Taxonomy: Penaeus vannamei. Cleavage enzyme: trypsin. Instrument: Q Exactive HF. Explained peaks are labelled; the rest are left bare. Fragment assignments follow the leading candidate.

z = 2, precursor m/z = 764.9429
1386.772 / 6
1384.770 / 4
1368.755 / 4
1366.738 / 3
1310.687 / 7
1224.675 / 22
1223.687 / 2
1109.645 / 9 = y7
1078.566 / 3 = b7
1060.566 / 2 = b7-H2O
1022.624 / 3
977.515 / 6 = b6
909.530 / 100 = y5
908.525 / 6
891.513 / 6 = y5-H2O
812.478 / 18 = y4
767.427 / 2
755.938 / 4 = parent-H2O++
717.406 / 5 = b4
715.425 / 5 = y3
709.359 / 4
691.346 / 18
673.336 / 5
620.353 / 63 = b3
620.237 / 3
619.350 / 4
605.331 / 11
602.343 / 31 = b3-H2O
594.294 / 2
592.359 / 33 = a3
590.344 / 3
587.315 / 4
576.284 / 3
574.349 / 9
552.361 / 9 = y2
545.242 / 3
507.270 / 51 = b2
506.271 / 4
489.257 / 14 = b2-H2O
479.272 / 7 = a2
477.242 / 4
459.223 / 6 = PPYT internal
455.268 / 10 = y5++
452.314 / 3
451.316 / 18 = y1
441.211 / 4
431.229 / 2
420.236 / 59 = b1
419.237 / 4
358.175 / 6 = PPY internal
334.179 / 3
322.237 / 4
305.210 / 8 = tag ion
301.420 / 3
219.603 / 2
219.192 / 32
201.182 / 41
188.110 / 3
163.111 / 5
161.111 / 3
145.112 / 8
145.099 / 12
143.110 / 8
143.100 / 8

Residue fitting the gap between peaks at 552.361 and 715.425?
The match is tyrosine (Y): gap 163.064, residue mass 163.063.

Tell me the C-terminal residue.
Lysine, written K.

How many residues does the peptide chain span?
It contains 8 residues.

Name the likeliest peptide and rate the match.
[iTRAQ8plex]-DSLPPYTK[iTRAQ8plex]
Chance of being right: 99%
Other contenders: none close

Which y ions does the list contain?
y1, y2, y3, y4, y5 and y7.

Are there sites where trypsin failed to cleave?
Missed sites: 0.